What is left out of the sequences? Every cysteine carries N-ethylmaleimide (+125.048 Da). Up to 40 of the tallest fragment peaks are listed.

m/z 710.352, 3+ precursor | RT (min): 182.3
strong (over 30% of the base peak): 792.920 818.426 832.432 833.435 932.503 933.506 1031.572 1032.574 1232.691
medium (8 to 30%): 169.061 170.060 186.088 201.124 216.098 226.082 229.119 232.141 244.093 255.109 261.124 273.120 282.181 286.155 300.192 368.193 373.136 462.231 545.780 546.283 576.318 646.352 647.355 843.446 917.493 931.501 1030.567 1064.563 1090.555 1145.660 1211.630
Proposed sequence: NEEATPYLFFVGEDEIKK
Estimated confidence: probable
Modified residues: none
Calculated mass: 2128.0365 Da
Explained intensity: 23%
Bond coverage: 8 of 17
Protein's organism: Drosophila melanogaster
Observed mass: 2128.034 Da
Peaks accounted for:
m/z 216.10: a(2)+
m/z 226.08: b(2)-H2O+
m/z 244.09: b(2)+
m/z 373.14: b(3)+
m/z 792.92: y(13)++
m/z 818.43: y(7)+
m/z 843.45: y(14)++
m/z 917.49: y(8)+
m/z 1064.56: y(9)+
m/z 1211.63: y(10)+

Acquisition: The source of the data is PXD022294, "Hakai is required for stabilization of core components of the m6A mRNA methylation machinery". The sample derives from Drosophila melanogaster. Sample details: strain: S2R+; material: cells; genotype: control knockdown (lacZ dsRNA). The sample was digested using trypsin. Mass spectrometer: Q Exactive Plus. Fragmentation method: HCD.